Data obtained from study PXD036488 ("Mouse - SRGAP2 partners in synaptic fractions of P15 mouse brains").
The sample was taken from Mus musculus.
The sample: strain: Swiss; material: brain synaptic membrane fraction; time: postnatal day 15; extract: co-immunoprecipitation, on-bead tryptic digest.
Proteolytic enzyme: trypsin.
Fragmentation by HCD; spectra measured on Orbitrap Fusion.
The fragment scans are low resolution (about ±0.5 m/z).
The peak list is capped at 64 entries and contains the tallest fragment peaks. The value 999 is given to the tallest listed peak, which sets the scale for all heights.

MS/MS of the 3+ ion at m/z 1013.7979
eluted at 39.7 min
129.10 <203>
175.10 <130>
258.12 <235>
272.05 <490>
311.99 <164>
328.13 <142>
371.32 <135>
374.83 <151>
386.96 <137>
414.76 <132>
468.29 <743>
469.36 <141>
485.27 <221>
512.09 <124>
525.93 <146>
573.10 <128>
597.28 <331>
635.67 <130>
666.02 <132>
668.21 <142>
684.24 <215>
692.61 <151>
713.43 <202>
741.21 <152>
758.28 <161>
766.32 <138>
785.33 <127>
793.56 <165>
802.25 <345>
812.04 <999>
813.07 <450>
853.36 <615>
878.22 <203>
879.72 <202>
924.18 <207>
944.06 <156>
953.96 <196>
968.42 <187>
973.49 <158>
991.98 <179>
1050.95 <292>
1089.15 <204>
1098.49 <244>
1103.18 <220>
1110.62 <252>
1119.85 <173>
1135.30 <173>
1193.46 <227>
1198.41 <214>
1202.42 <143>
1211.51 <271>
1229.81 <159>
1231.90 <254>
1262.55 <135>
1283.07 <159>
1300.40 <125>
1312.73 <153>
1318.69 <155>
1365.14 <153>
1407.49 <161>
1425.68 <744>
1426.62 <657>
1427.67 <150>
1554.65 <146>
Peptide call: AENGLSTEPSSAAAAQEPDDSSAGQAEPVPR
Conf.: 90%
Mods: none; Chemical formula: C123H195N37O53; Intensity explained: 44%; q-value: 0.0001; Order not fixed by the main ion series: A1-L5, S6-E8, P9-Q16, P18-D20, G24-Q25
Identified fragments: 1425.68 is y14, 468.29 is y4, 1426.62 is y14 iso1, 853.36 is y8, 272.05 is y2, 802.25 is b8, 597.28 is y5, 1110.62 is y23-H2O^2, 1098.49 is y11, 485.27 is b5, 1198.41 is b13-NH3, 924.18 is y9, 713.43 is y14^2, 968.42 is b10-H2O, 1119.85 is y23^2, 1407.49 is y14-H2O, 1554.65 is y15, 668.21 is y6, 469.36 is y4 iso1, 371.32 is y3, 175.10 is y1, 785.33 is b8-NH3